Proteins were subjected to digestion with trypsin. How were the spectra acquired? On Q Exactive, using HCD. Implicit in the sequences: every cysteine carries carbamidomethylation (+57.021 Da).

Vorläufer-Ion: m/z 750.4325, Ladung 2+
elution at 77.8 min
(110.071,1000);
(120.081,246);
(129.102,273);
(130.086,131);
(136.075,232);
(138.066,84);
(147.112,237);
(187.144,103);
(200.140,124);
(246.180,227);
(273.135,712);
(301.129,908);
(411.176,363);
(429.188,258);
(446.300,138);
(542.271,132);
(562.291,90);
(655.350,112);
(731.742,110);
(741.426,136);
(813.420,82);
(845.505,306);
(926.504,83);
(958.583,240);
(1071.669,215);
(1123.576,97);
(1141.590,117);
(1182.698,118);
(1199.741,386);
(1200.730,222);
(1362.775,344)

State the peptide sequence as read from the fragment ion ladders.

The precursor ion at m/z 750.4325 carries charge 2+, so its neutral mass is 1498.850 Da.

y ladder, read from the C-terminal end, beginning with water plus a proton (19.018):
y1 147.112: +128.094 = K
y2 246.180: +99.068 = V
y4 446.300: +200.120 = tentatively L/I + S, or T + V, order unknown
y(n) 845.505: +399.205 = a gap (residues unknown)
y(n) 958.583: +113.078 = L/I
y(n) 1071.669: +113.086 = L/I
y(n) 1199.741: +128.072 = Q
How far from the last y ion to MH+? 300.12 = tentatively H + Y, or N + W, order unknown

b ions: N-terminus first, starting mass one proton (1.007):
b2 301.129: +300.122 = tentatively H + Y, or N + W, order unknown
b3 429.188: +128.059 = Q
b4 542.271: +113.083 = L/I
b5 655.350: +113.079 = L/I
b7 813.420: +158.070 = tentatively A + S, or G + T, order unknown
b8 926.504: +113.084 = L/I
b10 1141.590: +215.086 = tentatively N + T, or Q + S, order unknown
Between the last b ion and the whole peptide (MH+ - H2O): 340.26 = a gap (residues unknown)

Joining the ladders at b 926.504 and y 446.300: 128.06 = Q
Joining the ladders at b 1141.590 and y 446.300: 87.02 = S
Joining the ladders at b 1141.590 and y 246.180: 113.10 = L/I

So far the sequence reads [gap 300.122]QLL[gap 158.070]LQSLVK, with masses in place of the unread parts. I and L are not distinguished.

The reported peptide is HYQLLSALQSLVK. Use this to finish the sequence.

- HY: calculated 300.122, observed 300.122
- SA: calculated 158.069, observed 158.070
Total: 1498.851 Da calculated, 1498.850 Da from the precursor.

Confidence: 99%
Fragment assignments: 147.112 y1; 246.180 y2; 446.300 y4; 845.505 y8; 958.583 y9; 1071.669 y10; 1199.741 y11; 1362.775 y12; 301.129 b2; 429.188 b3; 542.271 b4; 655.350 b5; 813.420 b7; 926.504 b8; 1141.590 b10; 129.102 y1-H2O; 130.086 y1-NH3; 1182.698 y11-NH3; 411.176 b3-H2O; 1123.576 b10-H2O; 562.291 b10-H2O^2; 273.135 a2; 741.426 parent-H2O^2; 110.071 immonium H; 136.075 immonium Y